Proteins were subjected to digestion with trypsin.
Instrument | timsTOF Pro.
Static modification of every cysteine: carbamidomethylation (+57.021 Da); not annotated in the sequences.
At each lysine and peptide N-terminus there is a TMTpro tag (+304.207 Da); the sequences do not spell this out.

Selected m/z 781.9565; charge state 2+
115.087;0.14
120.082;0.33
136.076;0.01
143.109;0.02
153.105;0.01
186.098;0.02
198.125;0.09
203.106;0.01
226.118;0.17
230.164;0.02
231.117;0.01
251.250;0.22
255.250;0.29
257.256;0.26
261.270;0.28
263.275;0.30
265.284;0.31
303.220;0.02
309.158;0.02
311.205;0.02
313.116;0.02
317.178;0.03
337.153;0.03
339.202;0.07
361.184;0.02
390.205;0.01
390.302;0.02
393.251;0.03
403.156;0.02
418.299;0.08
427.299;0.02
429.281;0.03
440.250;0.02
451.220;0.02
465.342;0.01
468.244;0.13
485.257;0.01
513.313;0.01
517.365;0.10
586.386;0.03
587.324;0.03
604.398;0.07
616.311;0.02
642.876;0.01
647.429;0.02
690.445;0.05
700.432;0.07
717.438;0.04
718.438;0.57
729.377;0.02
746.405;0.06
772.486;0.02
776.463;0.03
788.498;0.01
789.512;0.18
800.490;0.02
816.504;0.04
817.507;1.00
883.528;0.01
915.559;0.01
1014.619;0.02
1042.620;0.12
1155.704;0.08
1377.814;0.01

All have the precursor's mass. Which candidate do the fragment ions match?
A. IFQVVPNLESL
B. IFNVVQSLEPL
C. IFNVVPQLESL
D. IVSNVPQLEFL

Result: D, IVSNVPQLEFL. Looking at matched b and y ions, we get 1 for A, 1 for B, 1 for C and 8 for D.

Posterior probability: 99%
Peak assignments: 746.405 y6+; 418.299 b1+; 517.365 b2+; 604.398 b3+; 718.438 b4+; 817.507 b5+; 1042.620 b7+; 1155.704 b8+; 390.205 y3-H2O+; 729.377 y6-NH3+; 586.386 b3-H2O+; 700.432 b4-H2O+; 390.302 a1+; 690.445 a4+; 789.512 a5+; 1014.619 a7+; 198.125 internal PQ-CO; 226.118 internal PQ; 339.202 internal PQL; 468.244 internal PQLE; 120.082 immonium F